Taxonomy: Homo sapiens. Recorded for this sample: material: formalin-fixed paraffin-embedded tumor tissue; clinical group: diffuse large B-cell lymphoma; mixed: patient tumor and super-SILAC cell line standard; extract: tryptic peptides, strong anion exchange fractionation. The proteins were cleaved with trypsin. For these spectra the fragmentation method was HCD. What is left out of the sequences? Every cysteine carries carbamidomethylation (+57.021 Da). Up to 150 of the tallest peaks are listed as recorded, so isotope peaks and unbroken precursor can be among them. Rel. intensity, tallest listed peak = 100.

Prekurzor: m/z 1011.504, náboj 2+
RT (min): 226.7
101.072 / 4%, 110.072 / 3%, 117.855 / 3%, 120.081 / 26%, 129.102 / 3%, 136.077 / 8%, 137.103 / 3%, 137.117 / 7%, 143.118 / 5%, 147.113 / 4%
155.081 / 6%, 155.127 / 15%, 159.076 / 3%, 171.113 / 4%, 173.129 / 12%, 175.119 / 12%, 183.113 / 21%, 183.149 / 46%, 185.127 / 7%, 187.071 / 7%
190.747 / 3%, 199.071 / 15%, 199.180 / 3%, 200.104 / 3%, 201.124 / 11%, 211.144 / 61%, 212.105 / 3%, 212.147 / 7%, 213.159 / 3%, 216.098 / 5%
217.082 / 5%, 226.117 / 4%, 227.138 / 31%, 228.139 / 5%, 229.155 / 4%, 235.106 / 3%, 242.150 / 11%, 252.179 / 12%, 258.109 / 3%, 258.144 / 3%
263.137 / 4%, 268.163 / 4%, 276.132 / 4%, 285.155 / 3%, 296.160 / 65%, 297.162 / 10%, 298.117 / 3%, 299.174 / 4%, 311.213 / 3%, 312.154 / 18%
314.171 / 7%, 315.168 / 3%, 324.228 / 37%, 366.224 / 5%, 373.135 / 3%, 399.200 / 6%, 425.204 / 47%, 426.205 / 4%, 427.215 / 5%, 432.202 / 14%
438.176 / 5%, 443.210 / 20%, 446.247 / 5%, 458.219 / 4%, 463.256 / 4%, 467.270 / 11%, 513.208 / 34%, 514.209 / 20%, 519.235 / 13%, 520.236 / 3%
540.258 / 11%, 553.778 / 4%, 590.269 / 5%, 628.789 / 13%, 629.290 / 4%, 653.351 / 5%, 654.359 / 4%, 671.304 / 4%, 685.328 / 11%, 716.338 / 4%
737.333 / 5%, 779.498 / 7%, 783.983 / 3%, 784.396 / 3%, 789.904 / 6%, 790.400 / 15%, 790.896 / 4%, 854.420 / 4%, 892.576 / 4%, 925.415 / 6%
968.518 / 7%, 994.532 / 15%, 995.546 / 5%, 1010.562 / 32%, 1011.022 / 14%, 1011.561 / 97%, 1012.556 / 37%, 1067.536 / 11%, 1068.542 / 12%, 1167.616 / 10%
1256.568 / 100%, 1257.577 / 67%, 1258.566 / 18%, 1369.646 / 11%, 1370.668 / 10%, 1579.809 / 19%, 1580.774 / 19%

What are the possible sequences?
[Acetyl]-ALSEPILPSFSTFASPCR - secure, 99%

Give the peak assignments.
y1	175.119
y3	432.202
y4	519.235
y5	590.269
y6	737.333
y8	925.415
y11	1256.568
y11²⁺	628.789
y12	1369.646
y12²⁺	685.328
y14	1579.809
y14²⁺	790.400
b2	227.138
b3	314.171
b4	443.210
b5	540.258
b6	653.351
b3-H2O	296.160
b4-H2O	425.204
internal AS	159.076
internal LS-CO	173.129
internal LS-H2O	183.113
internal PI-CO	183.149
internal SE-H2O	199.071
internal LS	201.124
internal PI	211.144
internal SE	217.082
internal SF	235.106
internal PIL	324.228
internal LSEP	427.215
internal PSFST	520.236
F immonium	120.081
internal PI isotope	212.147
b2 isotope	228.139
b3-H2O isotope	297.162
b4-H2O isotope	426.205
y11²⁺ isotope	629.290
b6 isotope	654.359
y14²⁺ isotope	790.896
y11 isotope	1257.577

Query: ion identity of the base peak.
m/z 1256.568 is due to y11, that is, the last 11 residues (PSFSTFASPCR), charge 1+.